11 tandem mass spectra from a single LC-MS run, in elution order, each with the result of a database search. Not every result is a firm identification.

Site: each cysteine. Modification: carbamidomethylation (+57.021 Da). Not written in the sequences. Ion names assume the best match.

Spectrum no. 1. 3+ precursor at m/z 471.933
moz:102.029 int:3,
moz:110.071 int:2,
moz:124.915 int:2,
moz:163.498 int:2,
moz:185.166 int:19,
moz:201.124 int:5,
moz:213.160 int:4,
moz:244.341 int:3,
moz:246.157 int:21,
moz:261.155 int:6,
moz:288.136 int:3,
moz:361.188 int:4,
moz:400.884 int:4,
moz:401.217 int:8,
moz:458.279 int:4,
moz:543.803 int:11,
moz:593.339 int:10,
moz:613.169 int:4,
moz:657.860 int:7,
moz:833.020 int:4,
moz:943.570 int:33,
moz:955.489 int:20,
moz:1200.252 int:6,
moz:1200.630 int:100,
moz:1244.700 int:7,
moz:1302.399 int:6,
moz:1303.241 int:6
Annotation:
  246.157 y2 +AR
  543.803 y11++
  593.339 y12++ +V
  657.860 y13++ +E
  201.124 a2
Rank 1: VEVSGRLGGAEIAR
Est. probability: 90%
Order not fixed by the main ion series: S4-I12, A13-R14

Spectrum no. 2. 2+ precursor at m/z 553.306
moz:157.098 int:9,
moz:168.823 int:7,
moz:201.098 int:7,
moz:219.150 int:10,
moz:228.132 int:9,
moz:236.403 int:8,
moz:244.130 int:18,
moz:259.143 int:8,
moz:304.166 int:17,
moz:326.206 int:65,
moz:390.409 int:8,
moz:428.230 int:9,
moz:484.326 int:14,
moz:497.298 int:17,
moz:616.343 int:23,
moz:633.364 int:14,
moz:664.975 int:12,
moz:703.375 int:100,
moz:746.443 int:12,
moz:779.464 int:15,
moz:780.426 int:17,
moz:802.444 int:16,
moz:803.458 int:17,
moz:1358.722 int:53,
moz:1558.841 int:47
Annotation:
  616.343 y6
  703.375 y7 +S
  802.444 y8 +V
  157.098 b2 +GV
  304.166 b3 +F
  428.230 y4-H2O
  244.130 internal VSG
Rank 1: GVFVSGLEAAR
Est. probability: 90%
Order not fixed by the main ion series: G1-V2, G6-R11

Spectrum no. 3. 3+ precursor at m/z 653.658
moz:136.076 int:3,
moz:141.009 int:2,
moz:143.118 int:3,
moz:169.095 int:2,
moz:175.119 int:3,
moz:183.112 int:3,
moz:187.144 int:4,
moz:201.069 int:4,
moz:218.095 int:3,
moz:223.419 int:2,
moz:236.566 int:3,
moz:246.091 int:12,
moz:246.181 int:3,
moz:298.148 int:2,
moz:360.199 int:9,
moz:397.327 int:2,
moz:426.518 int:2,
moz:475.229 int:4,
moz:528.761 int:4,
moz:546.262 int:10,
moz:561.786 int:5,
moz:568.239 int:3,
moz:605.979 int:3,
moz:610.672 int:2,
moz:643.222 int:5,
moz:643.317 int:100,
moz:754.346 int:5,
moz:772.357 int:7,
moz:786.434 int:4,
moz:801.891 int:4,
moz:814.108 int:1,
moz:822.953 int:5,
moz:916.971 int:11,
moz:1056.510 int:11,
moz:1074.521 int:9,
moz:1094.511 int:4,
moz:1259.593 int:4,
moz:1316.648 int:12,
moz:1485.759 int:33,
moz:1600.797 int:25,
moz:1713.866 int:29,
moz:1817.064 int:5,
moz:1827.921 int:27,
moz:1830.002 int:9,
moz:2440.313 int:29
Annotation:
  175.119 y1 +R
  360.199 y3 +NA
  475.229 y4 +D
  546.262 y5 +A
  643.317 y6 +P
  772.357 y7 +E
  1485.759 y13
  1600.797 y14 +D
  1713.866 y15 +I
  1827.921 y16 +N
  246.091 b2 +MN
  1074.521 b9
  1316.648 b11 +LE
  754.346 y7-H2O
  1056.510 b9-H2O
  528.761 b9-H2O++
  218.095 a2
Rank 1: MNIDTREITLEPADNAR
Est. probability: 99%
Order not fixed by the main ion series: T5-T9, N15-A16

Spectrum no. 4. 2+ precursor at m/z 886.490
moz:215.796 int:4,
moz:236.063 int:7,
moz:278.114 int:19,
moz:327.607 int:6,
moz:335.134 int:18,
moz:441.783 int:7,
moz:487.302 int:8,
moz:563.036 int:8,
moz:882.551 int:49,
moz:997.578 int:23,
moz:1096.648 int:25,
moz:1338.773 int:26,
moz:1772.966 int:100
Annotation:
  487.302 y5
  882.551 y9
  441.783 y9++
  997.578 y10 +D
  1096.648 y11 +V
  1338.773 y13 +EI
  278.114 b2 +NY
  335.134 b3 +G
Rank 1: NYGVEIVDGPLKGLAAR
Est. probability: 90%
Order not fixed by the main ion series: N1-Y2, E5-I6, G9-K12, G13-R17

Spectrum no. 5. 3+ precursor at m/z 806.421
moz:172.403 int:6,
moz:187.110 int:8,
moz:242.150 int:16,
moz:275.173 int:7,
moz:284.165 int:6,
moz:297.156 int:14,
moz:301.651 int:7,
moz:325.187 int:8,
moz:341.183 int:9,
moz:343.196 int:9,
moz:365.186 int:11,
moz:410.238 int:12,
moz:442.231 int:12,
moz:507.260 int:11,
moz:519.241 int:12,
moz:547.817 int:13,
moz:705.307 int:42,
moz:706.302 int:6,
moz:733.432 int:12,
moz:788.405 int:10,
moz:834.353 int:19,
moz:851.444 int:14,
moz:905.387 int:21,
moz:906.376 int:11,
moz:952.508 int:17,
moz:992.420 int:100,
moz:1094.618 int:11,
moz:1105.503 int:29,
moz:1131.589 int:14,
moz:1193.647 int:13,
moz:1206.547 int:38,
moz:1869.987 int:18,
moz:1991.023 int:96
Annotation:
  275.173 y2 +QK
  519.241 y4 +DE
  705.307 y6 +GE
  834.353 y7 +E
  905.387 y8 +A
  992.420 y9 +S
  1105.503 y10 +I
  1206.547 y11 +T
  242.150 b2 +LQ
  343.196 b3 +T
  325.187 b3-H2O
  1094.618 b11-H2O
Rank 1: LQTLGLTQGTVVTISAEGEDEQK
Est. probability: 90%
Order not fixed by the main ion series: L1-Q2, L4-V12, G18-E19, D20-E21, Q22-K23

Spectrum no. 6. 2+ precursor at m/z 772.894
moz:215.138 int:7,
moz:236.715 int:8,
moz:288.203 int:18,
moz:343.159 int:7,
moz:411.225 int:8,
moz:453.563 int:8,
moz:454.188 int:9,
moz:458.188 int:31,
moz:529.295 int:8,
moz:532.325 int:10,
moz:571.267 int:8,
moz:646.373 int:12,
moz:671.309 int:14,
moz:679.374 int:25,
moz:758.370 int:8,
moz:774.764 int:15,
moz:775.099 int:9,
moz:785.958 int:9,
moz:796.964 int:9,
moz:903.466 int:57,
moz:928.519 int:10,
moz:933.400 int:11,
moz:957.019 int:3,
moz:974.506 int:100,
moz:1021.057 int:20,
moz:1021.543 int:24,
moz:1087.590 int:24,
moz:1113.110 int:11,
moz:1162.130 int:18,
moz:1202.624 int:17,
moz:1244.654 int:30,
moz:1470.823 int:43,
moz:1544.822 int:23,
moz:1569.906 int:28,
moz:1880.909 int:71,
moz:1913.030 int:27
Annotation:
  288.203 y2 +LR
  532.325 y4 +MI
  646.373 y5 +N
  903.466 y7 +EQ
  974.506 y8 +A
  1087.590 y9 +L
  1202.624 y10 +D
  343.159 b3 +DLN
  458.188 b4 +D
  571.267 b5 +L
Rank 1: DLNDLAEQNMILR
Est. probability: 99%
Order not fixed by the main ion series: D1-N3, E7-Q8, M10-I11, L12-R13

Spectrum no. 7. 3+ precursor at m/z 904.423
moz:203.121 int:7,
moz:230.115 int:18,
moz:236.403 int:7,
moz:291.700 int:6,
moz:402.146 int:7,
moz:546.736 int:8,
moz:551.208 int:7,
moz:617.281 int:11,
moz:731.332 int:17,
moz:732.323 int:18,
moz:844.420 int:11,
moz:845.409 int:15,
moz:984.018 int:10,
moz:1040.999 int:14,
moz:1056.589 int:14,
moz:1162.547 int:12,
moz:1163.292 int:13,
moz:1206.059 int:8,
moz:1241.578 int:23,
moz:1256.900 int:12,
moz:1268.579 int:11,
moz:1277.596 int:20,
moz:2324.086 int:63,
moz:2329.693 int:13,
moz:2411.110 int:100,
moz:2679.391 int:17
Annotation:
  1056.589 y9
  1040.999 y17++
  2324.086 y19 +GW
  1162.547 y19++
  2411.110 y20 +S
  1206.059 y20++
  1241.578 y21++ +A
  230.115 b3 +SAA
  1268.579 y22-NH3++
Rank 1: SAAASGWDFSSRWMDNPQQLSTIR
Est. probability: 60%

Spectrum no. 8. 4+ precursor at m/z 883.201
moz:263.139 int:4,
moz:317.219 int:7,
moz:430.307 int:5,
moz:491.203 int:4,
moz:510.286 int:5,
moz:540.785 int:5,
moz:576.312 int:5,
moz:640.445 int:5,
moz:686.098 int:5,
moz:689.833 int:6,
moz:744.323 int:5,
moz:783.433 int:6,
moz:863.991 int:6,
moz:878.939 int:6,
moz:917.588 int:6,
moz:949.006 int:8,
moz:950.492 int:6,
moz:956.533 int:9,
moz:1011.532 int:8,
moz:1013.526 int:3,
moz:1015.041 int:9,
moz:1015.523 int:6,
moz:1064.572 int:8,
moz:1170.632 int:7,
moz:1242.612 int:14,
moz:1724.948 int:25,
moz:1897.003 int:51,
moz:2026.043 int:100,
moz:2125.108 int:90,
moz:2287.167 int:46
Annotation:
  317.219 y3 +LGK
  430.307 y4 +L
  640.445 y6 +PL
  1724.948 y15
  1897.003 y17 +GD
  949.006 y17++
  2026.043 y18 +E
  1013.526 y18++
  2125.108 y19 +V
  783.433 b8
  1242.612 b12
  878.939 prec-NH3++++
  263.139 internal YV
Rank 1: ALQGEKGVVECAYVEGDGQYARFFSQPLLLGK
Est. probability: 90%
Order not fixed by the main ion series: A1-V8, V9-A12, G16-D17, G18-Q26, P27-L28, L30-K32

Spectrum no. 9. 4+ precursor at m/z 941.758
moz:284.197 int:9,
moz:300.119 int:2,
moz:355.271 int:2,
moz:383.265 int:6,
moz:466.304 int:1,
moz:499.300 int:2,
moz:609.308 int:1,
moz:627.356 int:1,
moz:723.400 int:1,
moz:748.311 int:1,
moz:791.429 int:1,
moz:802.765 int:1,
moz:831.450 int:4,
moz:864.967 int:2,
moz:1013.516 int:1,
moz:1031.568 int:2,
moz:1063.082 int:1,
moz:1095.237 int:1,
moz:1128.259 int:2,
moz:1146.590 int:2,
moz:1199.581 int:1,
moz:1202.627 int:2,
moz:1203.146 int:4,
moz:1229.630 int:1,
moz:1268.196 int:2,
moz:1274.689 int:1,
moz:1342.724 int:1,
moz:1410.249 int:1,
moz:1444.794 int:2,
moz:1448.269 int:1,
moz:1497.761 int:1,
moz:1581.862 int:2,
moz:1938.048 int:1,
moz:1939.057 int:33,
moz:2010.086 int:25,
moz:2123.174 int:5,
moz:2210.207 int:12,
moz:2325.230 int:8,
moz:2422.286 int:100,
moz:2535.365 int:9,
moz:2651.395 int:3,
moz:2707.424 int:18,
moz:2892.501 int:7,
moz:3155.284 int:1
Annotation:
  499.300 y4
  627.356 y5 +Q
  831.450 y7 +GF
  1031.568 y9 +TV
  1146.590 y10 +D
  1274.689 y11 +K
  1444.794 y13 +GI
  1581.862 y14 +H
  791.429 y14++
  864.967 y15++ +F
  1939.057 y17 +PL
  2010.086 y18 +A
  2123.174 y19 +I
  2210.207 y20 +S
  2325.230 y21 +D
  2422.286 y22 +P
  2535.365 y23 +L
  1268.196 y23++
  2707.424 y25 +GD
  2892.501 y27 +GQ
  284.197 b3 +VAL
  383.265 b4 +V
  1229.630 b13
  1342.724 b14 +L
  1203.146 y22-NH3++
  355.271 a4
  300.119 internal PDS
Rank 1: VALVVTSTTGQGDLPDSIAPLFHGIKDTVGFQPNLR
Est. probability: 99%
Order not fixed by the main ion series: V1-L3, V5-T9, G10-Q11, G12-D13, P20-L21, G24-I25, T28-V29, G30-F31, P33-R36

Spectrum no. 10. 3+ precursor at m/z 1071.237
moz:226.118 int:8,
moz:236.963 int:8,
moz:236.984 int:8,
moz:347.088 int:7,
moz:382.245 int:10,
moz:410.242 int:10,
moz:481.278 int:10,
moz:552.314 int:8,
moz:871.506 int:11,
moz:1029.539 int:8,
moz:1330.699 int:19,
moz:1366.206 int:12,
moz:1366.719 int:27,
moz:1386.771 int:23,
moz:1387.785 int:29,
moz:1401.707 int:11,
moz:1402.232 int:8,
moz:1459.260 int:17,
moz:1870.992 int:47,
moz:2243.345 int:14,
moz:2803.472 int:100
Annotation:
  871.506 y8
  1386.771 y13
  1870.992 y18
  1330.699 y25++
  1366.206 y26++ +A
  226.118 b3 +AGP
  410.242 b5 +AL
  481.278 b6 +A
  552.314 b7 +A
  382.245 a5
  1366.719 y26++ iso1
  1387.785 y13 iso1
Rank 1: AGPALAAGCTMVLKPASQTPFSALALAELAQR
Est. probability: 60%

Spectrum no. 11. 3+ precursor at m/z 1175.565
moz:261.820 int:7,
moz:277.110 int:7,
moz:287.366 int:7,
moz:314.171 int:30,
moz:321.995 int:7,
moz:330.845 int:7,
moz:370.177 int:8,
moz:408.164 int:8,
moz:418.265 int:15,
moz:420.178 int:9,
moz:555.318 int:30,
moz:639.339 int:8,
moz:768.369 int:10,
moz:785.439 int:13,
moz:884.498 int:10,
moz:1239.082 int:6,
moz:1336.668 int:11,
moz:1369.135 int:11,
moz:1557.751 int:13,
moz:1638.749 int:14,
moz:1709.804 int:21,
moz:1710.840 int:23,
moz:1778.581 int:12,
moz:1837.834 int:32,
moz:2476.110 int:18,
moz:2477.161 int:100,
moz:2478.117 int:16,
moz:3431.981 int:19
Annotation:
  418.265 y4
  555.318 y5 +H
  785.439 y7 +MV
  884.498 y8 +V
  1638.749 y15
  1709.804 y16 +A
  2477.161 y23
  1239.082 y23++
  314.171 b3 +LAE
  2478.117 b24
Rank 1: LAEVTGFACVPAEDLIEATSDCGAYVMVHSALK
Est. probability: 90%
Order not fixed by the main ion series: L1-E3, V4-V10, P11-E17, T19-A24, M27-V28, S30-K33

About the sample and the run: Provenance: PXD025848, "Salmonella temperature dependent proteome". The sample is from Salmonella enterica subsp. enterica serovar Typhimurium str. 14028S. The study examines how Salmonella Typhimurium adapts its proteome to growth outside the host, combining nutrient-rich (LB) or minimal (PCN) medium with growth temperatures from 8 °C to 37 °C. Whole-cell lysates of wild-type cultures at late-log phase were analysed by label-free quantification, with three biological replicates per condition. Each lower temperature was compared with 37 °C in the same medium. Conditions of this sample: strain: 14028s (NCTC 12023); genotype: wild type; material: whole cell lysate; treatment: growth temperature 20 °C; medium: LB medium. Proteins were subjected to digestion with trypsin. Spectrometer: Q Exactive.